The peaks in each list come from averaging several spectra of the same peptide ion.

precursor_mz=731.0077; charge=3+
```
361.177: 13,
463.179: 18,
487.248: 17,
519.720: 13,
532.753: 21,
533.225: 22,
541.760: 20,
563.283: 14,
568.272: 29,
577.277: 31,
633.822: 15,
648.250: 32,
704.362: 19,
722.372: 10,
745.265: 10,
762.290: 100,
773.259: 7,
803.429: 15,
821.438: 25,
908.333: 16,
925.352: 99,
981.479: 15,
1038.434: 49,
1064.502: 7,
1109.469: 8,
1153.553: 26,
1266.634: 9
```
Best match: ELGAHTLVC(+57.02)TALYNDGDGER - confident
Mods: carbamidomethylation on C9; Chemical formula: C91H143N27O34S; Monoisotopic mass: 2190.0011 Da; Intensity explained: 92%; Bond coverage: 9 of 19
Assigned peaks:
762.290	y7
925.352	y8
1038.434	y9
648.250	y6
577.277	b11++
568.272	b11-H2O++
1153.553	b11
821.438	b8
533.225	y5
532.753	b10-H2O++
541.760	b10++
704.362	b7-H2O
463.179	y8++
908.333	y8-NH3
803.429	b8-H2O
633.822	b12++
361.177	y3
519.720	y9++
745.265	y7-NH3
722.372	b7
1266.634	b12
1109.469	y10
1064.502	b10-H2O

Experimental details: Organism(s): Zea mays. Fragmented using CID.